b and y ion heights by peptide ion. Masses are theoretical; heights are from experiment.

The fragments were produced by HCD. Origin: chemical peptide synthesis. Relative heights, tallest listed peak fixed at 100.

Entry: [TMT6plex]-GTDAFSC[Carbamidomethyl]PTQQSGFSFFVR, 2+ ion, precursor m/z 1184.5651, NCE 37
175.119 26 y1
274.187 4 y2
287.192 9 b1
388.239 9 b2
421.256 5 y3
503.266 100 b3
568.324 5 y4
574.303 31 b4
655.356 5 y5
721.372 28 b5
802.425 4 y6
808.404 18 b6
859.446 9 y7
946.478 11 y8
968.435 23 b7
1074.537 6 y9
1166.535 5 b9
1202.595 6 y10
1294.594 6 b10
1400.696 19 y12
1560.726 3 y13
1647.758 4 y14

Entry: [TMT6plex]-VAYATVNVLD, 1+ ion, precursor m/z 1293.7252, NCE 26
329.239 7 b1
400.276 9 b2
563.339 16 b3
634.376 26 b4
735.424 33 b5
834.492 50 b6
894.457 1 y8
948.535 50 b7
965.494 2 y9
1047.604 100 b8
1160.688 66 b9

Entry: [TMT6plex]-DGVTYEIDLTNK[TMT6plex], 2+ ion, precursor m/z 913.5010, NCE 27
345.197 54 b1
376.276 39 y1
402.219 12 b2
490.319 28 y2
501.287 56 b3
591.366 29 y3
602.335 30 b4
704.450 100 y4
765.398 22 b5
819.477 34 y5
894.441 43 b6
932.561 36 y6
1007.525 20 b7
1061.604 16 y7
1122.552 67 b8
1224.667 14 y8
1235.636 11 b9
1325.715 29 y9
1450.726 6 b11

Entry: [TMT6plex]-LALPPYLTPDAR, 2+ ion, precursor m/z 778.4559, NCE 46
175.119 32 y1
246.156 92 y2
343.254 88 b1
361.183 1 y3
414.291 100 b2
458.236 11 y4
527.375 45 b3
559.283 4 y5
624.428 2 b4
672.367 3 y6
835.431 3 y7
884.544 2 b6
932.484 6 y8
1029.536 11 y9
1142.620 1 y10
1213.658 2 y11

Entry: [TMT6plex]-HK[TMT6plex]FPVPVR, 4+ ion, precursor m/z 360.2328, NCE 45
175.119 99 y1
184.118 56 b1^2
186.124 5 y3^2
274.187 17 y2
362.747 100 b2^2
367.229 55 b1
371.240 89 y3
436.281 10 b3^2
470.309 4 y4
567.361 16 y5
714.430 2 y6

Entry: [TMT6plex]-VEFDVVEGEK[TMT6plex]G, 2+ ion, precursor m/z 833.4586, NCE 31
329.239 66 b1
433.297 42 y2
458.281 58 b2
562.340 9 y3
605.350 18 b3
619.361 63 y4
720.377 100 b4
748.404 40 y5
795.943 54 b10^2
819.445 48 b5
847.472 41 y6
918.513 34 b6
946.541 56 y7
1047.556 30 b7
1061.568 22 y8
1104.578 5 b8
1208.636 27 y9
1233.620 19 b9
1337.679 36 y10

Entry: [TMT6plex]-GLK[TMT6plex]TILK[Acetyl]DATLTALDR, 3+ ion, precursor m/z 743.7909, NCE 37
175.119 86 y1
287.192 7 b1
290.146 5 y2
379.270 13 b3^2
400.276 6 b2
403.230 4 y3
429.794 40 b4^2
474.267 8 y4
486.336 75 b5^2
542.878 51 b6^2
573.312 1 y10^2
575.315 17 y5
627.931 36 b7^2
685.445 100 b8^2
688.399 13 y6
720.963 33 b9^2
771.487 29 b10^2
789.446 14 y7
828.029 7 b11^2
858.581 3 b4
860.484 37 y8
878.553 5 b12^2
914.071 2 b13^2
915.549 4 y14^2
970.613 2 b14^2
971.665 5 b5
972.091 2 y15^2
975.511 24 y9
1028.127 11 b15^2
1084.749 4 b6
1145.616 14 y10
1258.700 11 y11
1371.784 2 y12
1472.832 2 y13

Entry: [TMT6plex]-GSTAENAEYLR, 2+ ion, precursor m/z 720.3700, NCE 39
175.119 100 y1
287.192 18 b1
288.203 12 y2
374.224 16 b2
451.266 42 y3
475.271 19 b3
546.308 28 b4
580.309 4 y4
651.346 7 y5
675.351 36 b5
765.389 19 y6
789.394 30 b6
860.431 19 b7
894.432 5 y7
965.469 7 y8
989.474 39 b8
1066.516 6 y9
1152.537 10 b9
1153.548 9 y10
1265.621 7 b10

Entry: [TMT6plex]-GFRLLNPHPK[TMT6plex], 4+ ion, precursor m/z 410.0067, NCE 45
237.168 11 y2^2
287.192 11 b1
295.684 70 b3^2
352.226 17 b4^2
376.276 100 y1
408.768 21 b5^2
411.245 2 y5^2
434.260 16 b2
465.790 48 b6^2
473.328 60 y2
514.316 4 b7^2
590.361 4 b3
703.445 4 b4
816.529 4 b5
930.572 5 b6

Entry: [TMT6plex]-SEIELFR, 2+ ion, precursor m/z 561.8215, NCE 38
175.119 64 y1
317.202 28 b1
322.187 5 y2
435.271 27 y3
446.245 32 b2
559.329 27 b3
564.314 5 y4
677.398 17 y5
688.371 100 b4
801.456 48 b5
806.441 9 y6

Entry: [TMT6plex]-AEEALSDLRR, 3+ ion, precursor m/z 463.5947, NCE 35
166.114 2 y2^2
175.119 36 y1
222.656 100 y3^2
280.169 2 y4^2
301.207 6 b1
323.685 5 y5^2
331.220 1 y2
380.227 3 y6^2
415.746 10 y7^2
430.250 17 b2
444.304 5 y3
480.267 3 y8^2
544.788 2 y9^2
559.292 37 b3
607.833 9 b9^2
630.330 52 b4
646.363 6 y5
743.414 7 b5
830.446 1 b6
945.473 12 b7

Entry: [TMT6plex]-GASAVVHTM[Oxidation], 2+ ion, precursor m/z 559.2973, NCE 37
166.053 12 y1
267.101 16 y2
358.229 2 b2
404.160 10 y3
426.250 14 b7^2
445.261 6 b3
476.774 11 b8^2
516.298 48 b4
615.366 96 b5
714.435 100 b6
851.494 4 b7